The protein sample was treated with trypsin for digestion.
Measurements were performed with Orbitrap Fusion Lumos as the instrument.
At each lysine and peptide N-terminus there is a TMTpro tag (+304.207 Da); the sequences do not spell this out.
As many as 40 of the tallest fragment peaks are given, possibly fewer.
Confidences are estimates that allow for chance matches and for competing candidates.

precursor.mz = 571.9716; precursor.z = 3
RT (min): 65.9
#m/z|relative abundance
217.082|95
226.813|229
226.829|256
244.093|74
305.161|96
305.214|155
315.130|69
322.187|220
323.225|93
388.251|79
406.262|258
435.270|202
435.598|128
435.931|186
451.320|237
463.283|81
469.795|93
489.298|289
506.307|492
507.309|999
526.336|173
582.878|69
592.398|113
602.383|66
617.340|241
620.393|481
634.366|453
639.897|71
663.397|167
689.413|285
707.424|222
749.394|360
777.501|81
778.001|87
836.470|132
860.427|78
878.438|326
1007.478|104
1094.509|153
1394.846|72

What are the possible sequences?
TTLSEEDQALFR, probability 0.99

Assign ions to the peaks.
int(SE) = 217.082, int(DQ) = 244.093, y2-NH3 = 305.161, intact tag = 305.214, int(DQA) = 315.130, y2 = 322.187, b1 = 406.262, y3 = 435.270, b2-H2O = 489.298, y4 = 506.307, b2 = 507.309, a3 = 592.398, b3-H2O = 602.383, y5-NH3 = 617.340, b3 = 620.393, y5 = 634.366, b4-H2O = 689.413, b4 = 707.424, y6 = 749.394, b5 = 836.470, y7-H2O = 860.427, y7 = 878.438, y8 = 1007.478, y9 = 1094.509